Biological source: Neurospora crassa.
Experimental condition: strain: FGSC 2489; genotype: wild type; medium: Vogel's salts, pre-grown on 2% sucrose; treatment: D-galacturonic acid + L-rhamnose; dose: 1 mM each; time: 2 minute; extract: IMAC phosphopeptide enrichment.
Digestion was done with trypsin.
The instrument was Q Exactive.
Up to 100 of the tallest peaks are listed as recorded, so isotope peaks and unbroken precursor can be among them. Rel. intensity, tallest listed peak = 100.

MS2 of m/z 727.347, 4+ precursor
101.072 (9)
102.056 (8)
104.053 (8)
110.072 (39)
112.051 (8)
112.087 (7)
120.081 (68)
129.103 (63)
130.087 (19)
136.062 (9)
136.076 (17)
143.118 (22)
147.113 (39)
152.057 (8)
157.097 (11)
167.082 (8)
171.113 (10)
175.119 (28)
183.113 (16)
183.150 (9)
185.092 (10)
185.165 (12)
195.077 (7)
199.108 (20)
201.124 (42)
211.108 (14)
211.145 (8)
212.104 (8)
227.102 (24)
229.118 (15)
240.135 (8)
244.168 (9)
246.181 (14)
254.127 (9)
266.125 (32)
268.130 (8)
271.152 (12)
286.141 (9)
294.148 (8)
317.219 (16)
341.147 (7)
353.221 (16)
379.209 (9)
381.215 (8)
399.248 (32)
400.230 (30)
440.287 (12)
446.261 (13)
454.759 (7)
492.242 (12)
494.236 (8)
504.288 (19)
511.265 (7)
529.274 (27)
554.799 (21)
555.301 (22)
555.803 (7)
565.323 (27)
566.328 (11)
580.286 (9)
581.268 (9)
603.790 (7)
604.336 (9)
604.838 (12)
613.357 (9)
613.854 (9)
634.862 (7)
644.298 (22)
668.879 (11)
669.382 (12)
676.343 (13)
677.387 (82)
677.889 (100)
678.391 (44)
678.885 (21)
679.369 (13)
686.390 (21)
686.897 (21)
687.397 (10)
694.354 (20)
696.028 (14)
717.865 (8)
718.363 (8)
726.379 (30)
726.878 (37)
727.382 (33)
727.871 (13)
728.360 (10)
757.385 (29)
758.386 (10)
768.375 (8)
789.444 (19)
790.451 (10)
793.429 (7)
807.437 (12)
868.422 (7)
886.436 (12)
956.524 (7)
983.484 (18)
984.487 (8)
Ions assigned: a2 101.072, imm(E) 102.056, imm(H) 110.072, imm(R-NH3) 112.087, y1 175.119, b3 266.125, internal VGE-H2O 268.130, internal VGE 286.141, internal PEN 341.147, b4 379.209, y3 400.230, y8^2+ 492.242, b5 494.236, y4-H2O 511.265, y4 529.274, b6 581.268, y5 644.298, b7-H2O 676.343, b7 694.354, y6 757.385, y6 M+1 758.386, b8 807.437, y7-H2O 868.422, y8 983.484, y8 M+1 984.487
Possible identities:
1) AGHIDSIIVGERPGT[+79.9663]PENPEIDEPQR - very high
Calculated mass: 2905.3607 Da | Explained intensity: 22% | Cleavages seen: 12 of 25 | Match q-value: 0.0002 | From protein: Guanine nucleotide exchange factor LTE1 (NCU03379, V5IQW9) | Residues: 610-635 | Species: Neurospora crassa | Order not fixed by the main ion series: A1-H3, V9-N18, P19-E20, P24-Q25